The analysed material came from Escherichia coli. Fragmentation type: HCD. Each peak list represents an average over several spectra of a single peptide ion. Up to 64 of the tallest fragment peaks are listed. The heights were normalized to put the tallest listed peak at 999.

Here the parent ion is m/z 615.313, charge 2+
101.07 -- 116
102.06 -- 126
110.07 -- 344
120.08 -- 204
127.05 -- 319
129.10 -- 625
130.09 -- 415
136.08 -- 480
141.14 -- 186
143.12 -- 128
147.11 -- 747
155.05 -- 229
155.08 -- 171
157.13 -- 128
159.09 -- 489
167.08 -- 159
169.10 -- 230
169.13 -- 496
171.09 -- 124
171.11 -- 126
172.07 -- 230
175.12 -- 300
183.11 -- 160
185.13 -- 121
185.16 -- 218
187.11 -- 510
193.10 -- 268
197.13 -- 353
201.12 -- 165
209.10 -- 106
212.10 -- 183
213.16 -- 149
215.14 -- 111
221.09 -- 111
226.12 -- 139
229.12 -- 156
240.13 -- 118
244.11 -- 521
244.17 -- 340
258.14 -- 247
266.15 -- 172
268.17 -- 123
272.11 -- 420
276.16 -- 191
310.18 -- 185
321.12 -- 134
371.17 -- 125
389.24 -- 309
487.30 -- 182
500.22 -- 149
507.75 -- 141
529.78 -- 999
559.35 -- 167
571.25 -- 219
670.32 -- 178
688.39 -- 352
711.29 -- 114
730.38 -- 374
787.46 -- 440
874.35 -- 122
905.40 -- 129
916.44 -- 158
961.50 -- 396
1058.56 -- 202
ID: GNPC[+71.0371]VEAVLEK - 99%
Chemical formula: C52H88N14O18S
Theoretical neutral mass: 1228.6122 Da
Intensity explained: 39%
Cleavages seen: 8 of 10
Protein match: UDP-N-acetylmuramate--L-alanyl-gamma-D-glutamyl-meso-2,6-diaminoheptandioate ligase (mpl, P37773)
Location: 74-84
Species: Escherichia coli
Order taken from the database: G1-N2, A7-V8
Identified fragments: E immonium (102.06), y1-18 (129.10), y1-17 (130.09), y1 (147.11), b2-17 (155.05), b2 (172.07), y2-18 (258.14), y2 (276.16), int PC[+71.0371]V (371.17), y3 (389.24), int PC[+71.0371]VE (500.22), y9^2 (529.78), y5 (559.35), int PC[+71.0371]VEA (571.25), int PC[+71.0371]VEAV (670.32), y6 (688.39), y7 (787.46), y8 (961.50), y9 (1058.56)